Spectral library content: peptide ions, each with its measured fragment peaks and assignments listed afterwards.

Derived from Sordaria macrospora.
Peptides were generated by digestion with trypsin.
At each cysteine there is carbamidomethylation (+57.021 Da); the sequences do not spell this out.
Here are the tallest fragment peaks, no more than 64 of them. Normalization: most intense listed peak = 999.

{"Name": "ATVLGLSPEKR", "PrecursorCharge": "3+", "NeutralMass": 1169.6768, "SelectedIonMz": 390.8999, "moz": [83.061,84.045,84.081,86.097,100.076,101.071,102.056,110.061,110.072,120.081,127.086,129.102,130.087,136.076,143.118,145.097,147.113,149.023,155.082,167.033,171.113,173.092,173.129,175.119,183.113,185.165,187.144,196.428,201.123,213.160,240.135,254.150,258.144,265.158,270.181,272.162,284.197,303.213,308.674,317.175,353.217,355.203,365.218,371.231,384.723,393.728,432.256,441.262,450.270,463.290,492.267,499.806,512.283,529.309,556.264,616.341,649.365,722.353,729.425,786.450,892.466,899.535,956.463,1195.649], "abundance": [72,54,138,939,283,57,37,67,46,156,121,272,59,51,330,420,144,392,105,72,254,285,304,200,77,392,346,50,134,144,46,263,72,181,112,75,52,287,209,67,40,65,58,51,51,364,42,48,425,38,54,63,50,795,65,769,55,50,150,999,80,177,70,46], "ann": ["","imm(E-H2O)","imm(K-NH3)","imm(L/I)","","","imm(E)","","","","","","","","int(LG-CO)","a2","","","b2-H2O","","int(LG)","b2","int(TV-CO)","y1","int(TV-H2O)","int(VL-CO)","","","int(TV)","int(VL)","int(EK-H2O)","b3-H2O","int(EK)","y4++","int(VLG)","b3","int(LGL)","y2","y5++","","","","y6++","int(TVLG)","y7-H2O++","y7++","y3","y8-H2O++","y8++","","","y9++","y4-NH3","y4","","y5","","","y6","y7","","y8","",""]}
Assignment confidence: 99%

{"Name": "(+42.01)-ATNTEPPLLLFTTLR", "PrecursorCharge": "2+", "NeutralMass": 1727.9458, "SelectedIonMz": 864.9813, "moz": [147.076,175.119,197.092,215.102,234.108,282.109,299.135,300.123,308.197,311.135,317.144,327.131,329.146,383.157,384.188,386.168,389.252,394.173,395.167,411.152,412.182,421.280,428.177,430.193,431.188,490.301,534.368,537.341,541.226,542.212,585.865,637.366,750.452,976.623,1045.423,1073.672,1126.690,1152.712,1153.694,1170.727,1281.755,1299.770,1400.801], "abundance": [15,16,22,27,15,14,80,12,21,43,18,15,28,12,13,10,15,37,49,10,162,23,17,56,78,23,15,15,52,14,260,48,52,27,11,104,15,14,34,999,13,100,41], "ann": ["","y1","b2-H2O","b2","","","int(TNT-H2O)","","int(PPL)","b3-H2O","int(TNT)","","b3","","","","y3","","","","b4-H2O","int(PPLL)","","b4","","y4","int(PPLLL)","y9++","b5-H2O","b5-NH3","y10++","y5","y6","y8","","y9","","y10-H2O","y10-NH3","y10","y11-H2O","y11",""]}
Assignment confidence: 99%